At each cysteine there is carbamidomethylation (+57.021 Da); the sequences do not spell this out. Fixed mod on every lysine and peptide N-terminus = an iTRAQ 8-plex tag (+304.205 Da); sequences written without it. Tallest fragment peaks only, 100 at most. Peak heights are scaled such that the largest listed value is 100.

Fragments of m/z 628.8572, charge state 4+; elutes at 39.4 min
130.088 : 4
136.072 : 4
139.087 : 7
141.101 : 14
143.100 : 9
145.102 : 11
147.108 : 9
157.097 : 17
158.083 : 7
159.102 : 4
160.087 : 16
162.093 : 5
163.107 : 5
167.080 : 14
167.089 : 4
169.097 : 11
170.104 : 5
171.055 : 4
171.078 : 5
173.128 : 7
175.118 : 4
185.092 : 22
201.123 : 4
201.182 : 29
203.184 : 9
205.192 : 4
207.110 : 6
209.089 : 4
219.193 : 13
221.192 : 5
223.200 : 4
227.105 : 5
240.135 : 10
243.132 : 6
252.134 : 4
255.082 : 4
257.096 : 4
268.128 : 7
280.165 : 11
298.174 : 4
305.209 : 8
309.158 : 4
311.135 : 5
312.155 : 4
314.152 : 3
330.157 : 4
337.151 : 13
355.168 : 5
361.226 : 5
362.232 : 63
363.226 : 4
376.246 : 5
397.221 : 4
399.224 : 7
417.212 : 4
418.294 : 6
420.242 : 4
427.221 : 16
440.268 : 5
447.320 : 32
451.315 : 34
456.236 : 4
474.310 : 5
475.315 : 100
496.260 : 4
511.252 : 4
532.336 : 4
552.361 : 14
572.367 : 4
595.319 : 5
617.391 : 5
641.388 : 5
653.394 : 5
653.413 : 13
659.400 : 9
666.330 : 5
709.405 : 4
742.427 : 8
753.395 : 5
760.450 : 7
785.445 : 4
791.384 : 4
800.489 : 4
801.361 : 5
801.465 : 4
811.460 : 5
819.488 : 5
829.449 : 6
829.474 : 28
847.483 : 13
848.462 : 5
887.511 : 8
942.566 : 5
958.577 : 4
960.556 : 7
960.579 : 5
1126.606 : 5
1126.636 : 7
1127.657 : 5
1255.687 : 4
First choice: GIPSTSIPSLEPAASFTTK
ID confidence: 0.99
PTMs: only the fixed ones; Chemical formula: C99[13C]14H186N26[15N]2O35; Monoisotopic mass: 2511.4046 Da; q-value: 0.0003; Precursor neutral mass: 2511.400 Da
Fragment matches: {"internal PA-CO": 141.101, "internal PS-CO": 157.097, "internal PS-H2O": 167.080, "internal PA": 169.097, "internal SI-CO": 173.128, "internal PS": 185.092, "internal SI": 201.123, "internal PAA": 240.135, "internal LE": 243.132, "internal IPS-H2O": 280.165, "internal IPS": 298.174, "whole tag": 305.209, "b1": 362.232, "internal IPST": 399.224, "a2": 447.320, "y1": 451.315, "b2": 475.315, "y2": 552.361, "b3": 572.367, "b4-H2O": 641.388, "y3": 653.413, "b4": 659.400, "b5-H2O": 742.427, "b5": 760.450, "y4": 800.489, "a6": 819.488, "b6-H2O": 829.474, "b6": 847.483, "y5": 887.511, "b7-H2O": 942.566, "b7": 960.556, "y8": 1126.636, "y9": 1255.687}

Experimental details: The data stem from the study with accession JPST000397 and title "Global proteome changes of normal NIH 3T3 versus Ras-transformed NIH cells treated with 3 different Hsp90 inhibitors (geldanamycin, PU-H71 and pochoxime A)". organism=Mus musculus. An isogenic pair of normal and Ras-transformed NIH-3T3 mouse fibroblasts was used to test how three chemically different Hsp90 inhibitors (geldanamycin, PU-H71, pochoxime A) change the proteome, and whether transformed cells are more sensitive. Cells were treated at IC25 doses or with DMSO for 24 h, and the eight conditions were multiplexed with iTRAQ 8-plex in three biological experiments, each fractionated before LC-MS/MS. Recorded for this sample: material: cultured fibroblast cells; time: 24 h treatment; medium: DMEM with 10% fetal bovine serum; mixed in run: normal NIH-3T3 and Ras-transformed NIH-3T3 cells treated with vehicle (DMSO), geldanamycin, PU-H71 or pochoxime A. Digestion enzyme: trypsin. The instrument in this experiment was TripleTOF 5600.